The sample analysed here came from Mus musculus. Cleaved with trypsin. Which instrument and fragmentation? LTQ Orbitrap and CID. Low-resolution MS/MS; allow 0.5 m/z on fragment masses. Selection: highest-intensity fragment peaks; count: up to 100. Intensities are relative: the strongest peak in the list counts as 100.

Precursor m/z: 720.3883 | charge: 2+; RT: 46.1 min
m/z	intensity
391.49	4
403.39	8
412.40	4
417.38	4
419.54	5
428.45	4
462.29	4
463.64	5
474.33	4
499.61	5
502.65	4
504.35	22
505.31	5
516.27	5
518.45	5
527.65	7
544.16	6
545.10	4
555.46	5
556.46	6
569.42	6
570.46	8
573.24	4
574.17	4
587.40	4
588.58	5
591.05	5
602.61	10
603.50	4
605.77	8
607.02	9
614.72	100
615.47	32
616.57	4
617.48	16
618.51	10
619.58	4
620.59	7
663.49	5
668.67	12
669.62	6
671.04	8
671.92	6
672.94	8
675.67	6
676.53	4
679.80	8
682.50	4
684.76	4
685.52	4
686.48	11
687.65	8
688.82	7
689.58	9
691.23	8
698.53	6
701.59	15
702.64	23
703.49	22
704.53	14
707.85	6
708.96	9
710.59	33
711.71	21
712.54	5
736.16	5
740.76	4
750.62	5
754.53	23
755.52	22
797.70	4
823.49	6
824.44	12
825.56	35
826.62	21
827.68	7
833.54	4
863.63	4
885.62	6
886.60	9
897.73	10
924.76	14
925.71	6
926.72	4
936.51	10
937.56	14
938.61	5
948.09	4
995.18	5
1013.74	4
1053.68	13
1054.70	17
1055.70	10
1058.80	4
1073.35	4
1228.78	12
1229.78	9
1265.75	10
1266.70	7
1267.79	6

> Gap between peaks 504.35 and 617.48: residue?
For a gap of 113.13, the match is leucine or isoleucine (L/I), with residue mass 113.08.

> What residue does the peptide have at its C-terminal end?
Arginine [R].

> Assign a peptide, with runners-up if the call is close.
1) VIC[+71.0371]EVAHITLDR, 0.90

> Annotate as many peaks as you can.
y3+ (403.39); y4+ (504.35); y5+ (617.48); y6+ (754.53); y7+ (825.56); y8+ (924.76); y9+ (1053.68); y10++ (614.72); b4+ (516.27); b5+ (615.47); b6+ (686.48); b7+ (823.49); b8+ (936.51); b11+ (1265.75); a5+ (587.40); y4+ isotope (505.31); b5+ isotope (616.57); y7+ isotope (826.62); y8+ isotope (925.71); b11+ isotope (1266.70)

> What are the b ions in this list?
b4, b5, b6, b7, b8 and b11.

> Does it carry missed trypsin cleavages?
Missed cleavages: none.